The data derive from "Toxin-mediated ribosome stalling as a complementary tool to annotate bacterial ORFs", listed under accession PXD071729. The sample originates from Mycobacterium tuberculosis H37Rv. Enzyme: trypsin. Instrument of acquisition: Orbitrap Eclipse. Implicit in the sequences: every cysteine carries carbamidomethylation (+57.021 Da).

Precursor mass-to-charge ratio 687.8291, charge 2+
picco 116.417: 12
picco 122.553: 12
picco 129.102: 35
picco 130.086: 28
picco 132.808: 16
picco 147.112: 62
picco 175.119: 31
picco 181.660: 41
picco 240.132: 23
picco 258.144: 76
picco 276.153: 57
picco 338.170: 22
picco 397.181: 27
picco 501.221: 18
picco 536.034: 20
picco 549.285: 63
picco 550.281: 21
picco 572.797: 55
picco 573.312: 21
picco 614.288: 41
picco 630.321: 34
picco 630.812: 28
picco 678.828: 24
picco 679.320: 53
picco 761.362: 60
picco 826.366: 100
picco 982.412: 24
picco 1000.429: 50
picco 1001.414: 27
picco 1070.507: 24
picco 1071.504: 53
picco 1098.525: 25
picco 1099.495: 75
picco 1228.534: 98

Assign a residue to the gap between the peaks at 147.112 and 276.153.
The residue matching the gap of 129.041 is glutamate (E), residue mass 129.043.

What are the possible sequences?
- DDNLRPN(deam)SSVEK - 0.99

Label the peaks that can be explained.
{"129.102": "y1-H2O", "130.086": "y1-NH3", "147.112": "y1", "258.144": "y2-H2O", "276.153": "y2", "549.285": "y5", "572.797": "y10++", "614.288": "b5", "630.321": "y11++", "678.828": "prec-H2O++", "679.320": "prec-NH3++", "761.362": "y7", "826.366": "b7", "982.412": "b9-H2O", "1000.429": "b9", "1071.504": "a10", "1099.495": "b10", "1228.534": "b11"}

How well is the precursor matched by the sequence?
The computed m/z is 687.8284; the error is therefore +1.0 ppm.

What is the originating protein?
Probable acetyl-CoA acyltransferase FadA2 (3-ketoacyl-CoA thiolase) (Beta-ketothiolase) (fadA2, O86361), residues 234 to 245.